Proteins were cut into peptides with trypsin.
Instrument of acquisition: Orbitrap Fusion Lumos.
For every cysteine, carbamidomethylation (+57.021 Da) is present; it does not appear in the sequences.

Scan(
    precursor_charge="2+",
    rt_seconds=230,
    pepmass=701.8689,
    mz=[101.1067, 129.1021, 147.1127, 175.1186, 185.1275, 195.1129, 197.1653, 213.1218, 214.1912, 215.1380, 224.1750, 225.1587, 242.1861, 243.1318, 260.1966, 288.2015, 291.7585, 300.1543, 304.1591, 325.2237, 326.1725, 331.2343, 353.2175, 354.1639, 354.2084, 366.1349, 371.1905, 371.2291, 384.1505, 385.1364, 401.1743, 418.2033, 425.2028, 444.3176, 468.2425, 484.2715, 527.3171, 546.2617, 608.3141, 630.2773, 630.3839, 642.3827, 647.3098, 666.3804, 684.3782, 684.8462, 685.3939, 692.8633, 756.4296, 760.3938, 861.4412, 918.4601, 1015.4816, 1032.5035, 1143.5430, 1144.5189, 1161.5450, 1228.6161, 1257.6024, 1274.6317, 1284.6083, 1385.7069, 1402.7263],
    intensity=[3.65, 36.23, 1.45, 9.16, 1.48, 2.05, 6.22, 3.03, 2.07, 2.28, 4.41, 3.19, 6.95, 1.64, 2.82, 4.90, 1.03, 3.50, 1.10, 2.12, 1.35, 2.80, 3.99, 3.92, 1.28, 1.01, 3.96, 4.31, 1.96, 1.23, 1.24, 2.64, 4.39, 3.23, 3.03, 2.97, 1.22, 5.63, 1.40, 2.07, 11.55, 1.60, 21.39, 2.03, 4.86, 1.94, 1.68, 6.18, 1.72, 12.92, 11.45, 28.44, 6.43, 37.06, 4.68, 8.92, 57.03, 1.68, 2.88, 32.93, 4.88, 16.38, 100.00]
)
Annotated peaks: p 1402.7263, y10 1161.5450, y9 1032.5035, y11 1274.6317, y8 918.4601, y5 647.3098, y6 760.3938, y7 861.4412, y1 175.1186, y10-NH3 1144.5189, b2 242.1861, y9-NH3 1015.4816, p-H2O^2 692.8633, y4 546.2617, y10-H2O 1143.5430, b2-H2O 224.1750, b3 371.2291, b3-H2O 353.2175, a1 101.1067, b2-NH3 225.1587, b4-NH3 468.2425, y11-NH3 1257.6024, y3 418.2033, int. TI 215.1380, a2 214.1912, y5-NH3 630.2773, b7 756.4296, b11 1228.6161, int. LE 243.1318, y3-NH3 401.1743, y2 304.1591
Match: KLENGTITQNER (prob. 0.99)
Elemental formula: C57H99N19O22 | Error: +1.5 ppm | Intensity explained: 74% | Precursor neutral mass: 1401.723 Da